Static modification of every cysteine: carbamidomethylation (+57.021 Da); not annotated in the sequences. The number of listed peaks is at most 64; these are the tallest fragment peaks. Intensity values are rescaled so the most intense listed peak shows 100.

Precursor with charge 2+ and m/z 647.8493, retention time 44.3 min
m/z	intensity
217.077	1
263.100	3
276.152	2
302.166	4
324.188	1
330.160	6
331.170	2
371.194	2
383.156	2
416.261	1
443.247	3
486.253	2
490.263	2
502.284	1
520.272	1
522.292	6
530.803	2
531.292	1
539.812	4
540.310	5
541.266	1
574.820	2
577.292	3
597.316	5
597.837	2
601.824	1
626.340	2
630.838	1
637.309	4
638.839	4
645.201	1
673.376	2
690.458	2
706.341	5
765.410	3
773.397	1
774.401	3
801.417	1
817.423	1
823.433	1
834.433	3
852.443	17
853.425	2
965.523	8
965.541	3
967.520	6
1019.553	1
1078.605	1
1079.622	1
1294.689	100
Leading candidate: TDLISKDFVEK (confident, 99%)
Error: +1.9 ppm; Intensity explained: 35%; Backbone bonds with an ion: 8 of 10; Source protein: Uncharacterized protein (SAMN05444388_11161, A0A1M5TBR5); Organism: Flavobacterium johnsoniae; Order taken from the database: F8-V9, E10-K11
Peak labels: y2+ (276.152), y4+ (522.292), y5+ (637.309), y6+ (765.410), y7+ (852.443), y8+ (965.523), y9+ (1078.605), y9++ (539.812), y10++ (597.316), b2+ (217.077), b3+ (330.160), b4+ (443.247), b7+ (773.397), b9+ (1019.553), y7-H2O+ (834.433), y9-H2O++ (530.803), y9-NH3++ (531.292), a3+ (302.166), precursor-H2O++ (638.839), int KDFV (490.263), y9++ 13C (540.310)

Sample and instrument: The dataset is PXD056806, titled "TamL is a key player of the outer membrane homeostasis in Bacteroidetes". Organism: Flavobacterium johnsoniae. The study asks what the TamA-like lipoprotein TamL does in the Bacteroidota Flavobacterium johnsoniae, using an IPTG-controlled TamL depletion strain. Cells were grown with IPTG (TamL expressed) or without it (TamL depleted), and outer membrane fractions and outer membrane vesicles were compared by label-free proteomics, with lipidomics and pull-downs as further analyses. Sample conditions: medium: CYE medium. The proteins had been digested by trypsin. Tandem mass spectra were obtained on timsTOF Pro.